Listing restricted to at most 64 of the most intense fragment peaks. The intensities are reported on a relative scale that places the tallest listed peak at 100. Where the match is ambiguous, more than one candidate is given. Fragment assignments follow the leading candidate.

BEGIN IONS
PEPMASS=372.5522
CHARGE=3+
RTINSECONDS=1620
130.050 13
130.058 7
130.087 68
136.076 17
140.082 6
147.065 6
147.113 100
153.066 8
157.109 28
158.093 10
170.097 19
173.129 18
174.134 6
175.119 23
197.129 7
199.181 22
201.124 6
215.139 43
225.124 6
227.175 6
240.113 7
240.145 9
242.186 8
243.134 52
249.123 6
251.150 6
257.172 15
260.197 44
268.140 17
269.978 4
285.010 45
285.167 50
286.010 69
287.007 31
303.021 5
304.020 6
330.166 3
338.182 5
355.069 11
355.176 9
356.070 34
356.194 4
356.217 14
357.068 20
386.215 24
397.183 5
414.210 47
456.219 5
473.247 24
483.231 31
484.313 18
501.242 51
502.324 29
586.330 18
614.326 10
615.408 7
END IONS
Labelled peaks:
- 130.09: y(1)-NH3
- 147.11: y(1)
- 173.13: int SL-CO
- 174.13: int SL-CO iso1
- 199.18: int LI-CO
- 201.12: int SL
- 215.14: int LE-CO
- 225.12: int LE-H2O
- 227.18: int LI
- 242.19: y(2)-H2O
- 243.13: int LE
- 257.17: a(2)
- 260.20: y(2)
- 268.14: b(2)-NH3
- 285.17: b(2)
- 330.17: int ESL
- 356.22: int LEL
- 386.22: a(3)
- 397.18: b(3)-NH3
- 414.21: b(3)
- 473.25: a(4)
- 483.23: b(4)-H2O
- 484.31: y(4)-H2O
- 501.24: b(4)
- 502.32: y(4)
- 586.33: a(5)
- 614.33: b(5)
- 615.41: y(5)
Interpretation: RQESLELIK [99%]
Modified residues: none
Elemental formula: C48H86N14O16
Calculated mass: 1114.6346 Da
Precursor mass error: +0.1 ppm
Cleavages seen: 6 of 8
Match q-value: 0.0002
Protein: Complement C3 (C3, A0A9L0RG95)
Position in protein: 1115-1123
Organism: Equus caballus
Measured neutral mass: 1114.635 Da

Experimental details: The biological source of the sample is Equus caballus. Synovial fluid treated with hyaluronidase, low-abundance proteins enriched with ProteoMiner beads, on-bead trypsin digestion with RapiGest; nano-LC C18 2 h gradient, Q Exactive HF positive DDA top12 HCD; Progenesis QI label-free quantification. The sample: material: synovial fluid; health: osteochondrosis; extract: ProteoMiner low-abundance protein enrichment, on-bead tryptic digest. Digestion of the proteins employed trypsin.